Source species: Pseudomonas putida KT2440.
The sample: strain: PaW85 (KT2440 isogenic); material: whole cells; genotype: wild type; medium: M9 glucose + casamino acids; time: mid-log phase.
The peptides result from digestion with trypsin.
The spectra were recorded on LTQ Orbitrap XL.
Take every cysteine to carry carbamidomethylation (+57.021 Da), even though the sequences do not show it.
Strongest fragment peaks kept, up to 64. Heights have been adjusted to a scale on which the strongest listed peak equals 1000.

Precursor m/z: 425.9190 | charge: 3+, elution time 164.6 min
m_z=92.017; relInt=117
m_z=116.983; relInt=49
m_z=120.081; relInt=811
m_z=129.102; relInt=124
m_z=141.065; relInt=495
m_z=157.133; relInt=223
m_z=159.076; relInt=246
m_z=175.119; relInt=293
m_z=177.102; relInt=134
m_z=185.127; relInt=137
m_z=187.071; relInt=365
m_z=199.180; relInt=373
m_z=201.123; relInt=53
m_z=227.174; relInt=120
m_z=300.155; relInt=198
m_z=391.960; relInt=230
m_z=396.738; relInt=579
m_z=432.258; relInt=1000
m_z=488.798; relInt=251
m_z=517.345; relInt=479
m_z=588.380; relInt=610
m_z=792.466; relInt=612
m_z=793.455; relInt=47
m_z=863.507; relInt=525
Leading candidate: ADLLAGFATLKR
Conf.: 99%
Theoretical neutral mass: 1274.7347 Da; Precursor mass error: +0.4 ppm; Matched intensity: 85%; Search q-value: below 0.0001; Protein's organism: Pseudomonas putida; Neutral mass: 1274.735 Da; Residues the ladder does not order: A1-D2, G6-F7, T9-K11
Matched peaks: [(120.081, "imm F"), (157.133, "internal-LA-CO"), (159.076, "a2"), (175.119, "y1"), (185.127, "internal-LA"), (187.071, "b2"), (199.180, "internal-LL-CO"), (227.174, "internal-LL"), (300.155, "b3"), (396.738, "y7++"), (432.258, "y8++"), (488.798, "y9++"), (517.345, "y4"), (588.380, "y5"), (792.466, "y7"), (863.507, "y8")]